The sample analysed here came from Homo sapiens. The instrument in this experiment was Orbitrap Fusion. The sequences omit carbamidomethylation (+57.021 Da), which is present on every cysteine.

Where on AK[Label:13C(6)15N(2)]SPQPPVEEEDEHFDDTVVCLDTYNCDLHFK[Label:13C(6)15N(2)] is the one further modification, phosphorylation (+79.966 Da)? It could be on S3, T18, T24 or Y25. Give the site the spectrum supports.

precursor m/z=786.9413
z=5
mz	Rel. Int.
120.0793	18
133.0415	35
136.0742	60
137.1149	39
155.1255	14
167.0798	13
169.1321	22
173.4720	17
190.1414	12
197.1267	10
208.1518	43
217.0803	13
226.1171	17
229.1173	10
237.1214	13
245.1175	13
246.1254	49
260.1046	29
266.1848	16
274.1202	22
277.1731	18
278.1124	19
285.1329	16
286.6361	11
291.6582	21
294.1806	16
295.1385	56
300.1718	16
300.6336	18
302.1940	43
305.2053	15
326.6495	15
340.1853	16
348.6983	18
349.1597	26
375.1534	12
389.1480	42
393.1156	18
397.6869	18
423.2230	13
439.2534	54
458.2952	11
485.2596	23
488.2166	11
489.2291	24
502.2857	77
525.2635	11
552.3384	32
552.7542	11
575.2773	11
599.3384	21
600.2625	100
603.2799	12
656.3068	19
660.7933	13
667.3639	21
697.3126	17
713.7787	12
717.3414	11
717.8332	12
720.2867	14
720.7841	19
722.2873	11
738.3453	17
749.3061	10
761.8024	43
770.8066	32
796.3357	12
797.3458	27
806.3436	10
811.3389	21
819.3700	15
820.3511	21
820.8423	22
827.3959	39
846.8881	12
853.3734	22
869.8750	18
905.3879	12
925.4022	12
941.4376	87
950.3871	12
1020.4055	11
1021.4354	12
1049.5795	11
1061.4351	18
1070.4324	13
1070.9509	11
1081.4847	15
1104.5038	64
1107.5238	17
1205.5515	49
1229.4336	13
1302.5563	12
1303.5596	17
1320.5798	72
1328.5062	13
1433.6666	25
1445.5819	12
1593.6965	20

b6^2 at 349.1597, b7^2 at 397.6869 and b5 at 600.2625: consistent with S3, not with T18. The assignment to S3 agrees with b5 at 600.2625, y9 at 1205.5515 and y10 at 1320.5798, while the assignment to T24 does not. The ions b5 at 600.2625, y8 at 1104.5038 and y10 at 1320.5798 fit S3 and not Y25. Modified at S3: AK[Label:13C(6)15N(2)]S[Phospho]PQPPVEEEDEHFDDTVVCLDTYNCDLHFK[Label:13C(6)15N(2)].

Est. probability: 99%
Matched peaks:
ion	m/z
b5	600.2625
y7	941.4376
b5-H3PO4	502.2857
y10	1320.5798
y8	1104.5038
imm(Y)	136.0742
y3	439.2534
int CL-CO	246.1254
y9	1205.5515
y2	302.1940
b2	208.1518
int CLD	389.1480
y1-H2O	137.1149
y6	827.3959
imm(C(cam))	133.0415
y4	552.3384
int VC	260.1046
y12^2	797.3458
b6^2	349.1597
y11	1433.6666
int PV-CO	169.1321
int CL	274.1202
y5	667.3639
b6-H3PO4	599.3384
y12	1593.6965
int YN	278.1124
int S[Phospho]PQ	393.1156
b7^2	397.6869
imm(F)	120.0793
b3-H3PO4	277.1731
b7-H3PO4^2	348.6983
b18-H2O^2	1061.4351
b5^2	300.6336
int PQ	226.1171
y10-NH3	1303.5596
b6	697.3126
b6-H3PO4^2	300.1718
int PPV	294.1806
int HF	285.1329
y1	155.1255
int DT	217.0803
y10^2	660.7933
int PPVE	423.2230
b18^2	1070.4324
b2-H2O	190.1414
b18-H3PO4^2	1021.4354
b3	375.1534
y11^2 isotope	717.8332
y13^2	846.8881
y10-H2O	1302.5563
y9^2	603.2799
int VCLD	488.2166
y11^2	717.3414
y8^2	552.7542
b18^2 isotope	1070.9509
int PV	197.1267
int VE	229.1173